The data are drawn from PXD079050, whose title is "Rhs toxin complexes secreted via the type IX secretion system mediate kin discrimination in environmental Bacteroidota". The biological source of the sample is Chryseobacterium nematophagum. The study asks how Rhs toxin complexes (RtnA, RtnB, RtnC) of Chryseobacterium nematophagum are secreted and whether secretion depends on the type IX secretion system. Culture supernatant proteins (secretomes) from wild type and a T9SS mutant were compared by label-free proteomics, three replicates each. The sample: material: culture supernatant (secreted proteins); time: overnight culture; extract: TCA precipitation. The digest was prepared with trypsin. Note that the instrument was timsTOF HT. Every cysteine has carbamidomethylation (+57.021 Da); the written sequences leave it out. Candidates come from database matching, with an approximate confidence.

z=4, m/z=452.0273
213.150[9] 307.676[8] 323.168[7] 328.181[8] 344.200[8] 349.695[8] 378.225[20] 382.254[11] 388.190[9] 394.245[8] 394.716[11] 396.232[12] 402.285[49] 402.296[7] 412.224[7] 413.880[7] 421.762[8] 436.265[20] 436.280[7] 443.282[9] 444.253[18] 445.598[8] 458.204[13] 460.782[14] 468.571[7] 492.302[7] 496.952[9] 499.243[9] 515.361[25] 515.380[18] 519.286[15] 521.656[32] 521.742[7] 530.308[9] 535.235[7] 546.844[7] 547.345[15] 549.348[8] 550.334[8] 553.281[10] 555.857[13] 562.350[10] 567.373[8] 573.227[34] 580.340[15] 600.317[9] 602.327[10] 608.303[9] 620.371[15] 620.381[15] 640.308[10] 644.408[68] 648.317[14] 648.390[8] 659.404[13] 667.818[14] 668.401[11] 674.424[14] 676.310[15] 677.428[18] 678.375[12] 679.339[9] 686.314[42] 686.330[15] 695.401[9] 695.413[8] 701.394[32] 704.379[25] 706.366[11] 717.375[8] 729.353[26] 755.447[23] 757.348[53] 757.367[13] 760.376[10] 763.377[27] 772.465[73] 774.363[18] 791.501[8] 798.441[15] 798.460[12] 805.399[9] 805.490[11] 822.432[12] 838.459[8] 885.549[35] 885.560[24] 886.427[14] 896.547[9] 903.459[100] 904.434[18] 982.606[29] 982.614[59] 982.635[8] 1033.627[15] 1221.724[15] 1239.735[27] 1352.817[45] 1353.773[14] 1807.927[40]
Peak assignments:
ion	m/z
b_3-NH3	323.17
y_6-NH3 2+	378.23
y_3	402.29
y_7 2+	443.28
b_8 2+	460.78
y_4	515.36
y_13 3+	521.66
y_9-H2O 2+	546.84
y_9-NH3 2+	547.35
b_5-NH3	549.35
y_9 2+	555.86
y_10 2+	620.37
y_5	644.41
y_11-NH3 2+	668.40
b_6-NH3	678.38
b_6	695.41
y_6-NH3	755.45
y_6	772.47
b_7-H2O	805.49
y_7	885.55
y_8	982.61
b_9	1033.63
y_10-H2O	1221.72
y_10	1239.74
y_11	1352.82
Top hit: KNPIIEKPIQEIVKR
ID confidence: probable
Mods: none
Matched intensity: 34%
Cleavages seen: 10 of 14
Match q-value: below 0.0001
Observed mass: 1804.080 Da
Residues whose order the peaks leave open: K1-N2, P3-I4, V13-R15